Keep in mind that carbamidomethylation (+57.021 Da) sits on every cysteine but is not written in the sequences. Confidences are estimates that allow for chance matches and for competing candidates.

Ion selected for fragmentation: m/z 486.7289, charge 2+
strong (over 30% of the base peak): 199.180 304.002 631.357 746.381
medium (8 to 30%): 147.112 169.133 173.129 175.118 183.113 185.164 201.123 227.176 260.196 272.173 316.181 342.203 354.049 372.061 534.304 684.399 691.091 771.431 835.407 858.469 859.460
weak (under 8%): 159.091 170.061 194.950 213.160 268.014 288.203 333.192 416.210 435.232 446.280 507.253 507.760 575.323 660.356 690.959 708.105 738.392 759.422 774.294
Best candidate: M[+15.9949]SYELWK [0.90]
PTMs: oxidation on M1 | Taxon: Bos taurus | Observed mass: 971.443 Da
Peaks accounted for: y1 = 147.112, Imm-W = 159.091, y2 = 333.192, y3 = 446.280, y4 = 575.323, y5 = 738.392

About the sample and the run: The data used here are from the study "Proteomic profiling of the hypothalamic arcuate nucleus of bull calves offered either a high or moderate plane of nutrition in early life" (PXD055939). The biological source of the sample is Bos taurus. Experimental condition: material: hypothalamic arcuate nucleus. The protease here was trypsin. MS/MS on Q Exactive HF, fragmentation by HCD.